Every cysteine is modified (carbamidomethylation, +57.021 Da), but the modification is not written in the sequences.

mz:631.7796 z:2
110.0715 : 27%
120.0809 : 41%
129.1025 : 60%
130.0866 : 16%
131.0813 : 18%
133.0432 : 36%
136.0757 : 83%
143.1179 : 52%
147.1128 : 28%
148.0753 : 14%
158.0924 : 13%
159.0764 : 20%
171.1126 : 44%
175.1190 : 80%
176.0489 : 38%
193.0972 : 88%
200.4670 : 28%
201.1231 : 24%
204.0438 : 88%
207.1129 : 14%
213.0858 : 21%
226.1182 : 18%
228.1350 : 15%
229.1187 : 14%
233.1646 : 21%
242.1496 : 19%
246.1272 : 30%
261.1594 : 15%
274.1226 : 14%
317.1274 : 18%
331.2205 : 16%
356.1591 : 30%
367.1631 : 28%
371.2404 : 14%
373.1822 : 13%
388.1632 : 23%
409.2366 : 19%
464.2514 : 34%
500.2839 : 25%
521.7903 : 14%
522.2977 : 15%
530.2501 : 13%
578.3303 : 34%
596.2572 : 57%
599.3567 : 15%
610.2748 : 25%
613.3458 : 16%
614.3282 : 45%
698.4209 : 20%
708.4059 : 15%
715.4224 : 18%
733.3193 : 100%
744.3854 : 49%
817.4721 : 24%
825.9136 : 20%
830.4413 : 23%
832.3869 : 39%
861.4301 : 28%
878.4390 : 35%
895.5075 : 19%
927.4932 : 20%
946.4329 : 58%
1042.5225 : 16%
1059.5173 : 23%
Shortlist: {"(carb)-CLNVHCNFR": "highly likely, 90%"}
PTMs: carbamylation on the N-terminus | Formula: C51H79N19O15S2 | Calculated monoisotopic mass: 1261.5444 Da | Explained intensity: 33% | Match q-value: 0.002 | Protein: C3H1-type domain-containing protein (GEV33_011358, A0A8J6HBZ5) | Location: 50-58 | Taxon: Tenebrio molitor | Neutral mass: 1261.545 Da
Identified fragments:
y1 175.1190
y4 596.2572
y5 733.3193
y5++ 367.1631
y6 832.3869
y7 946.4329
y8 1059.5173
b1 204.0438
b2 317.1274
y1-NH3 158.0924
a1 176.0489
H immonium 110.0715
F immonium 120.0809
C(cam) immonium 133.0432

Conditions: Organism(s): Tenebrio molitor. Recorded for this sample: material: ovary; time: 1 days post-eclosion. The protease used was trypsin. Instrument = Q Exactive HF; fragmentation = HCD.